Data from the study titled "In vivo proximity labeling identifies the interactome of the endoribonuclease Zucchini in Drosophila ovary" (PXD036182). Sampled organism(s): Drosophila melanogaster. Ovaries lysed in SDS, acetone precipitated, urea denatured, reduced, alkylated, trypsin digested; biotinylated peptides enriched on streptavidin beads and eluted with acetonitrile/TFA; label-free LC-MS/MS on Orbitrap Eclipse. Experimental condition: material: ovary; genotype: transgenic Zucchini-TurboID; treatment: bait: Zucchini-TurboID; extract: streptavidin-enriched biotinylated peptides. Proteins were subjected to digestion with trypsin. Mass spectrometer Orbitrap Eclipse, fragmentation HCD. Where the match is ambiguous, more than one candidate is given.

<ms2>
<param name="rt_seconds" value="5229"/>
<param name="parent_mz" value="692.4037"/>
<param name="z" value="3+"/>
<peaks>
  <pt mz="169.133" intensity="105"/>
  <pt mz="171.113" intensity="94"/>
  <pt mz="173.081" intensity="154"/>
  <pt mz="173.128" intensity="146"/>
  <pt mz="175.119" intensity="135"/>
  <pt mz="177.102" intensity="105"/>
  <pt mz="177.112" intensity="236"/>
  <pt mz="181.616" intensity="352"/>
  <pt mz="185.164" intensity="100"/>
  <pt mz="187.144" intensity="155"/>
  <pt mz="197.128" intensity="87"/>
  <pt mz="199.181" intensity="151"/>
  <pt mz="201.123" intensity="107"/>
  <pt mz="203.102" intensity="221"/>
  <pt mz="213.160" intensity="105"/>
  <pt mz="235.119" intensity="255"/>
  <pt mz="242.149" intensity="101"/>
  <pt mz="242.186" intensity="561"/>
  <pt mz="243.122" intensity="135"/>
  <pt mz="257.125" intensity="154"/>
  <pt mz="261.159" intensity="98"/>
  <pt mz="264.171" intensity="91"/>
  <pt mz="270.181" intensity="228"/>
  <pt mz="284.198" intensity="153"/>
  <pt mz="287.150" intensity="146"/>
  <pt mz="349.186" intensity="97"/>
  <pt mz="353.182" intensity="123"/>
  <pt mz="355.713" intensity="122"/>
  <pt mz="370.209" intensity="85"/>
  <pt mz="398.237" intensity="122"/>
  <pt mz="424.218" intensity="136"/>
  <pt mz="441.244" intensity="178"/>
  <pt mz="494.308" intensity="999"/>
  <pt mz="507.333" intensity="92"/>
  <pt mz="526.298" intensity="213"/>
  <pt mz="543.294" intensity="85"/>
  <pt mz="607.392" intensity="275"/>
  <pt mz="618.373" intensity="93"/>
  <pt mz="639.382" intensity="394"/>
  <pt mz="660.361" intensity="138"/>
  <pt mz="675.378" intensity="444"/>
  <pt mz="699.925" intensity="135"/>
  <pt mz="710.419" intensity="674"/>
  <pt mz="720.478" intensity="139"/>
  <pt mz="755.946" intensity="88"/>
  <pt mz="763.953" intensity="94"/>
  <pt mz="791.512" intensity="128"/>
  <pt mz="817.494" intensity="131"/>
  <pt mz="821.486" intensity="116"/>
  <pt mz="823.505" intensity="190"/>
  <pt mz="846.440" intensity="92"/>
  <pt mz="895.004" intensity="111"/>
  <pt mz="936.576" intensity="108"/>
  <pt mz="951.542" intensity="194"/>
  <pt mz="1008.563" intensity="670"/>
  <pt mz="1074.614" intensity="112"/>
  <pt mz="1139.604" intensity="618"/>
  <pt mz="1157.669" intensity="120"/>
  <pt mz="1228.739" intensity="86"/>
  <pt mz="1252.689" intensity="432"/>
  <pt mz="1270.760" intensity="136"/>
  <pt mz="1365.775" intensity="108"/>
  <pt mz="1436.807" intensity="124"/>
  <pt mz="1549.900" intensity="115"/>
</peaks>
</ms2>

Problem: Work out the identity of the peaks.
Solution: 494.308 is y4; 607.392 is y5; 720.478 is y6; 791.512 is y7; 951.542 is y8; 1008.563 is y9; 1139.604 is y10; 1252.689 is y11; 1365.775 is y12; 1436.807 is y13; 1549.900 is y14; 171.113 is b1; 270.181 is b2; 398.237 is b3; 526.298 is b4; 639.382 is b5; 710.419 is b6; 823.505 is b7; 895.004 is y16-NH3 2+; 242.186 is a2; 235.119 is internal PH; 242.149 is internal QI; 257.125 is internal QQ; 370.209 is internal QQI; 441.244 is internal QQIA

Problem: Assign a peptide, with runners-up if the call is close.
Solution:
1) [Carbamidomethyl]-IVQQIAILMGC[Carbamidomethyl]AILPHLK, good